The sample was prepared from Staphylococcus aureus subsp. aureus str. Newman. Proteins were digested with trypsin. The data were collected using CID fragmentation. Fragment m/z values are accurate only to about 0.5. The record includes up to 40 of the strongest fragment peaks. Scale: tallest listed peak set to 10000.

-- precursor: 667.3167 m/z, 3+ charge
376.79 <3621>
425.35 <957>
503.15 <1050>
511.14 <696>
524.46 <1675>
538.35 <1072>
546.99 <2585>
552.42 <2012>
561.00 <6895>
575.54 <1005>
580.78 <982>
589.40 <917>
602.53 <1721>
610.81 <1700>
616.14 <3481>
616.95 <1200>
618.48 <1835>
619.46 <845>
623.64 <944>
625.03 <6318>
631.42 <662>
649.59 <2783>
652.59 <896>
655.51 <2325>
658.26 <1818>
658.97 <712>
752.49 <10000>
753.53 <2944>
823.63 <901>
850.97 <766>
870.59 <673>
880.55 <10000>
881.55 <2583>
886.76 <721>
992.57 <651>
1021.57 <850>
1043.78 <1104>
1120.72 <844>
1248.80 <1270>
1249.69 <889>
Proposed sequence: KEFNVEC[Carbamidomethyl]NVGAPMVSYR
Est. probability: 0.99
Modifications: carbamidomethylation on C7
Chemical formula: C86H134N24O27S2
Monoisotopic mass: 1998.9292 Da
Precursor error: -0.4 ppm
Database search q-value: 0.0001
Neutral mass: 1998.928 Da
Identified fragments: 376.79 = y6^2, 425.35 = y3, 524.46 = y4, 561.00 = b9^2, 589.40 = b10^2, 616.14 = b11-H2O^2, 618.48 = b5, 619.46 = b5 13C, 625.03 = b11^2, 655.51 = y5, 752.49 = y6, 753.53 = y6 13C, 823.63 = y7, 880.55 = y8, 881.55 = y8 13C, 1021.57 = b8, 1120.72 = b9, 1248.80 = b11, 1249.69 = b11 13C